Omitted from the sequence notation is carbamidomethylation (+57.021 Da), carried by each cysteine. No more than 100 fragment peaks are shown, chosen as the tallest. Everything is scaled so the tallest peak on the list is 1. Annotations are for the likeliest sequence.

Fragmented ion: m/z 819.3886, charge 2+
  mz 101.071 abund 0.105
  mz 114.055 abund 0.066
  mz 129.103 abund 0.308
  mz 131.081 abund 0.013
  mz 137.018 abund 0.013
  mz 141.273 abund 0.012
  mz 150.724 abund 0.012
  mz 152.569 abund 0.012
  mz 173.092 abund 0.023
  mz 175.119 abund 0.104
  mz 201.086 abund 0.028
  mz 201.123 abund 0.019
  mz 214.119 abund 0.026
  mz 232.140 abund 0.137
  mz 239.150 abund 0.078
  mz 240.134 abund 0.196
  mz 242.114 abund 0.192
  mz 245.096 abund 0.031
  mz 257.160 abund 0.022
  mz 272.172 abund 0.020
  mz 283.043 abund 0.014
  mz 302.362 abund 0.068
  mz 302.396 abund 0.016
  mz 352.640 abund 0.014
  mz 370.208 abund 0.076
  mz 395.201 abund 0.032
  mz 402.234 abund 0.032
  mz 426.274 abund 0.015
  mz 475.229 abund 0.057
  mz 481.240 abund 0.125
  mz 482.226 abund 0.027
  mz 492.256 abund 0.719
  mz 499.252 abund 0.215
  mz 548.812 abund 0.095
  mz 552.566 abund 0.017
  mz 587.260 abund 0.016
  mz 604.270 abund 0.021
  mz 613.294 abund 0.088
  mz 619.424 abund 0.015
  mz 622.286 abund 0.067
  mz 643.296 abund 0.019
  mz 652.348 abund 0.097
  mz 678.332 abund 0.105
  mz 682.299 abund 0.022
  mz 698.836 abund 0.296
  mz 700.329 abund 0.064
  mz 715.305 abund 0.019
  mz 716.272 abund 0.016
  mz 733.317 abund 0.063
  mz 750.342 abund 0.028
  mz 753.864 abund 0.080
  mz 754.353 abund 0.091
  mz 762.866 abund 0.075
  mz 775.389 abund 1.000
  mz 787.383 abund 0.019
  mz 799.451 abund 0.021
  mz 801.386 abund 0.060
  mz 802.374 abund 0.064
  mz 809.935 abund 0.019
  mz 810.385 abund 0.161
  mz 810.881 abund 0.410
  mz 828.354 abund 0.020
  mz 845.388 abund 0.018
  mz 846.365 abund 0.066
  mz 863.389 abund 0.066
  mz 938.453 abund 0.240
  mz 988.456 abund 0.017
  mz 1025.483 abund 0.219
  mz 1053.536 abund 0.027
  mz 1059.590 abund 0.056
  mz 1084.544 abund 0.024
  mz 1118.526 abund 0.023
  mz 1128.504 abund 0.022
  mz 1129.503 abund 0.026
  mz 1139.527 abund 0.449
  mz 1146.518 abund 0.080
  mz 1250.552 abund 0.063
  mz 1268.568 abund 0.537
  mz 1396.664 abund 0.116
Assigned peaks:
y6 775.389
y4 492.256
y10 1268.568
y9 1139.527
precursor-17^2 810.881
y11^2 698.836
y7 938.453
y8 1025.483
b4 499.252
b2 242.114
precursor-18^2 810.385
y2 232.140
b4-18 481.240
y11 1396.664
y5 678.332
imm(Q) 101.071
y1 175.119
y12-17^2 754.353
b5 613.294
b9 1146.518
y12-18^2 753.864
b3 370.208
y12^2 762.866
b10^2 622.286
b1 114.055
b7-17 846.365
b7 863.389
b6 700.329
y10-18 1250.552
y4-17 475.229
y3 395.201
b4-17 482.226
b9-17 1129.503
a2 214.119
a9 1118.526
internal QK 257.160
b9-18 1128.504
Best candidate: (ac)-AQKENSYPWPYGR
Confidence: near certain
Modifications: acetylation on the N-terminus; Chemical formula: C75H104N20O22; Monoisotopic mass: 1636.7634 Da; Mass error: -0.5 ppm; Share of listed intensity explained: 79%; Backbone bonds with an ion: 12 of 12; Measured neutral mass: 1636.763 Da

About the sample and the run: The sample was obtained from Homo sapiens. Sample details: material: cultured breast cancer cells. Enzymatic digestion was performed using trypsin. Peptides were fragmented with HCD.